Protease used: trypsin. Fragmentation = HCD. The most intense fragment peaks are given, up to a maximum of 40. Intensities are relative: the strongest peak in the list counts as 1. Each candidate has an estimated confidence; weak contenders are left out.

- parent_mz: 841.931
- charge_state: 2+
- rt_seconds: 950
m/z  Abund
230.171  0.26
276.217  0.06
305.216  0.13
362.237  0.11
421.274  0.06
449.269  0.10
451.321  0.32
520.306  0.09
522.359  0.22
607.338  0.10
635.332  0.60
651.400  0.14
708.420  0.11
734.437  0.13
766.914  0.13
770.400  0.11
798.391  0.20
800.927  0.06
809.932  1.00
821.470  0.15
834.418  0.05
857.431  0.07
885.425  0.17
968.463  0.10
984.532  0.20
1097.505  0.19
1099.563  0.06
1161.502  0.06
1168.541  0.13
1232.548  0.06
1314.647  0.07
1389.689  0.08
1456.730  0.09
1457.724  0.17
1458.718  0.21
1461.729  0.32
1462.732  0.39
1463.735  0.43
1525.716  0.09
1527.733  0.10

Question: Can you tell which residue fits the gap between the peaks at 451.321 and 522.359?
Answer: Observed 71.038, residue mass 71.037, matched to alanine (A).

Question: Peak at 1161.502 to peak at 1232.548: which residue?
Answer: The observed gap, 71.046, agrees with the residue mass of alanine (A), 71.037.

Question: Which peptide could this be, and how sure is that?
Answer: (tmtpro)-GSADYSM(ox)EAK(tmtpro) (very strong)

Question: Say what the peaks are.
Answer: 305.22: cleaved tag, 362.24: b_1, 421.27: a_2, 449.27: b_2, 451.32: y_1, 520.31: b_3, 522.36: y_2, 607.34: a_4, 635.33: b_4, 651.40: y_3, 734.44: y_4-CH4SO, 770.40: a_5, 798.39: b_5, 809.93: prec-CH4SO²⁺, 821.47: y_5-CH4SO, 857.43: a_6, 885.43: b_6, 968.46: b_7-CH4SO, 984.53: y_6-CH4SO, 1097.51: b_8-CH4SO, 1099.56: y_7-CH4SO, 1161.50: b_8, 1168.54: b_9-CH4SO, 1232.55: b_9

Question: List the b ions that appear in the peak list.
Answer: b1, b2, b3, b4, b5, b6, b8 and b9.

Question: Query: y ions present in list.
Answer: y1, y2 and y3.